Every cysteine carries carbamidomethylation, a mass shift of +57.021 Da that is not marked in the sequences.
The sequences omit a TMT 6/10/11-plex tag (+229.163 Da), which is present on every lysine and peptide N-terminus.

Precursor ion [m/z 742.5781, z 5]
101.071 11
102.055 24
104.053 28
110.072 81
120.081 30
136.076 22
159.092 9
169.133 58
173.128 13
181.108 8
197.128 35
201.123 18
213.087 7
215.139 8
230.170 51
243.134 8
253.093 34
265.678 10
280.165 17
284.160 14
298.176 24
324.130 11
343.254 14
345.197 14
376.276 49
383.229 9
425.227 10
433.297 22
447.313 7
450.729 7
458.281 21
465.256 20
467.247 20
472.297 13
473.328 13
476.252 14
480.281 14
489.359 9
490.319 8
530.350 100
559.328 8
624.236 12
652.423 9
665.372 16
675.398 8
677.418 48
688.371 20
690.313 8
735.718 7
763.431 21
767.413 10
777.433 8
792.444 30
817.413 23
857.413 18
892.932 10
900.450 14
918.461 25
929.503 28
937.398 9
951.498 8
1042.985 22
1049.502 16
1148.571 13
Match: LESEETMVLEAHDAQGDVPVTVTVHDFPGK
Estimated probability: 90%
Modifications: only the fixed ones | Chemical formula: C157[13C]8H260N38[15N]2O54S | Theoretical neutral mass: 3707.8758 Da | Intensity explained: 78% | Species: Homo sapiens | Measured neutral mass: 3707.854 Da | Order not shown by the fragments: L9-D13, Q15-D17, P19-V20, T21-V24
Fragment ions:
m/z 376.276: y1
m/z 433.297: y2
m/z 530.350: y3
m/z 265.678: y3++
m/z 677.418: y4
m/z 792.444: y5
m/z 929.503: y6
m/z 465.256: y6++
m/z 665.372: y10++
m/z 763.431: y12++
m/z 343.254: b1
m/z 472.297: b2
m/z 559.328: b3
m/z 688.371: b4
m/z 817.413: b5
m/z 918.461: b6
m/z 1049.502: b7
m/z 1148.571: b8
m/z 857.413: b13++
m/z 892.932: b14++
m/z 1042.985: b17++
m/z 900.450: b6-H2O
m/z 169.133: int. VP-CO
m/z 173.128: int. VT-CO
m/z 197.128: int. VP
m/z 201.123: int. VT
m/z 215.139: int. LE-CO
m/z 243.134: int. LE
m/z 253.093: int. HD
m/z 280.165: int. PVT-H2O
m/z 298.176: int. PVT
m/z 324.130: int. AHD
m/z 101.071: immonium Q
m/z 102.055: immonium E
m/z 104.053: immonium M
m/z 110.072: immonium H
m/z 120.081: immonium F
m/z 230.170: intact tag

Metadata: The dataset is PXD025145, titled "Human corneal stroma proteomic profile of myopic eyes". Species: Homo sapiens. Cross-sectional case-control study comparing the corneal stroma proteome of eyes with low versus high myopia, using lenticules removed during small incision lenticule extraction surgery. Nine eyes per group were pooled into three mixtures per group, labelled with TMT and analysed together in one multiplex split into fractions; key proteins were validated by PRM. Proteolytic enzyme: trypsin. Tandem mass spectra were obtained on Q Exactive by means of HCD fragmentation.